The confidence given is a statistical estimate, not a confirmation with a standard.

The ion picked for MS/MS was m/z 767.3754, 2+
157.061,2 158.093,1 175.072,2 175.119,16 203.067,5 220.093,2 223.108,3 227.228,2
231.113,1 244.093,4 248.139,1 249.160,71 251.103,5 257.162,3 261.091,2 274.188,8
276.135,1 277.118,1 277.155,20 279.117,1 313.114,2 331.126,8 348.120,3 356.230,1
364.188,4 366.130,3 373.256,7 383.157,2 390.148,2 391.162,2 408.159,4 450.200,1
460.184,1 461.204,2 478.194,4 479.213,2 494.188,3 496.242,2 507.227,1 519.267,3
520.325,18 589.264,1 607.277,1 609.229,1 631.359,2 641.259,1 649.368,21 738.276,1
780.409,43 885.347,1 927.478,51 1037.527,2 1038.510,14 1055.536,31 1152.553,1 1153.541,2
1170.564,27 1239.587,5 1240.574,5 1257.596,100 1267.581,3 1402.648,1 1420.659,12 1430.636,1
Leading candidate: LYSDQFMEFVVR, probability 99%
Modifications: none; Formula: C71H104N16O20S; Intensity explained: 96%; Bonds covered: 11 of 11; Order not shown by the fragments: none
Marked peaks:
157.061,2 [n/a] 158.093,1 [y1-NH3+] 175.072,2 [internal-SD-CO] 175.119,16 [y1+] 203.067,5 [internal-SD] 220.093,2 [n/a] 223.108,3 [internal-YS-CO] 227.228,2 [n/a]
231.113,1 [n/a] 244.093,4 [internal-DQ] 248.139,1 [internal-QF-CO] 249.160,71 [a2+] 251.103,5 [internal-YS] 257.162,3 [y2-NH3+] 261.091,2 [internal-ME] 274.188,8 [y2+]
276.135,1 [internal-QF] 277.118,1 [internal-EF] 277.155,20 [b2+] 279.117,1 [internal-FM] 313.114,2 [internal-SDQ-H2O] 331.126,8 [internal-SDQ] 348.120,3 [internal-YSD-H2O] 356.230,1 [y3-NH3+]
364.188,4 [b3+] 366.130,3 [internal-YSD] 373.256,7 [y3+] 383.157,2 [n/a] 390.148,2 [internal-FME-H2O] 391.162,2 [internal-DQF] 408.159,4 [internal-FME] 450.200,1 [n/a]
460.184,1 [n/a] 461.204,2 [b4-H2O+] 478.194,4 [internal-SDQF] 479.213,2 [b4+] 494.188,3 [internal-YSDQ] 496.242,2 [n/a] 507.227,1 [internal-MEFV] 519.267,3 [y8-H2O++]
520.325,18 [y4+] 589.264,1 [b5-H2O+] 607.277,1 [b5+] 609.229,1 [n/a] 631.359,2 [y5-H2O+] 641.259,1 [n/a] 649.368,21 [y5+] 738.276,1 [n/a]
780.409,43 [y6+] 885.347,1 [n/a] 927.478,51 [y7+] 1037.527,2 [y8-H2O+] 1038.510,14 [y8-NH3+] 1055.536,31 [y8+] 1152.553,1 [y9-H2O+] 1153.541,2 [y9-NH3+]
1170.564,27 [y9+] 1239.587,5 [y10-H2O+] 1240.574,5 [y10-NH3+] 1257.596,100 [y10+] 1267.581,3 [n/a] 1402.648,1 [y11-H2O+] 1420.659,12 [y11+] 1430.636,1 [n/a]

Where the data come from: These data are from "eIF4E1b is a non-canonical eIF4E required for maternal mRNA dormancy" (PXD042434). The sample originates from Danio rerio. Protease: trypsin. Tandem mass spectra were obtained by HCD.